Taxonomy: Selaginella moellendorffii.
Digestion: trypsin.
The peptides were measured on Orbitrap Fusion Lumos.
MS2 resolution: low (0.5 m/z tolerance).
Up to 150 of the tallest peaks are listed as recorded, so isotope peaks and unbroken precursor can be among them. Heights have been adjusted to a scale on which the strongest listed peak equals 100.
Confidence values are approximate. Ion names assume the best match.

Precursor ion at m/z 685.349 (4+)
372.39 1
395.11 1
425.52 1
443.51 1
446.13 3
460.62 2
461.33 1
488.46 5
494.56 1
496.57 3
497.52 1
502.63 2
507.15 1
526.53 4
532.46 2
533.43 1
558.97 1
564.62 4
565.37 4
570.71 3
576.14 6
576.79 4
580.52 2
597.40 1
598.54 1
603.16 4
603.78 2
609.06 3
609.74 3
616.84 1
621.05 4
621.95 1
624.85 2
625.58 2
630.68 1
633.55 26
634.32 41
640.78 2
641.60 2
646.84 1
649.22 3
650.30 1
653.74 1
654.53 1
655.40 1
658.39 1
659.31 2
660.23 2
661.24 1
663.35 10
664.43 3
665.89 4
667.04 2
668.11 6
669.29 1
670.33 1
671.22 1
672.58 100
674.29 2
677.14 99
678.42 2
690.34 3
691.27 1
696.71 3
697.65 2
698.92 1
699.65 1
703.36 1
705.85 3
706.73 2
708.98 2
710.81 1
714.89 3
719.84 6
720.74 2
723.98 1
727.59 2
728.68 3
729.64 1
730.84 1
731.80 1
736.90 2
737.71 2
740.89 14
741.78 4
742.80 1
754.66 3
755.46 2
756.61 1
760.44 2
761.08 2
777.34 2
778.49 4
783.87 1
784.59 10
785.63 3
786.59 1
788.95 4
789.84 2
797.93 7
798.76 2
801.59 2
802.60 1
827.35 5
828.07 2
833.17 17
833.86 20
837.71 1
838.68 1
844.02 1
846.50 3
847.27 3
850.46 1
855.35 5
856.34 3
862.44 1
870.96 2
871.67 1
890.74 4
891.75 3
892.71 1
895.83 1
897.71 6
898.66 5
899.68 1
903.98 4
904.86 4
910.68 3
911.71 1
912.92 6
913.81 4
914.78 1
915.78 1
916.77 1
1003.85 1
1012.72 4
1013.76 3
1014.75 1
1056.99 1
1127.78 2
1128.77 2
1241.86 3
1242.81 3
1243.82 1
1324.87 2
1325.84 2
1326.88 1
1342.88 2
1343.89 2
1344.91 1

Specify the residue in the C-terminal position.
It is arginine (R).

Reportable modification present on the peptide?
None.

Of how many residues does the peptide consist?
Number of residues: 24.

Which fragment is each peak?
y11++: 633.55
y13++: 740.89
b7-H2O: 784.59
y22+++ or y7: 833.17
b7-H2O isotope: 785.63

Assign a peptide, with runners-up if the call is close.
ELFAHFGLDDNTIDFIGHSLALHR - very high

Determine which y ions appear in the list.
y11 and y13.

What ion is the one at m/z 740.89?
That peak, m/z 740.89, is y13++: the last 13 residues (TIDFIGHSLALHR), charge 2+.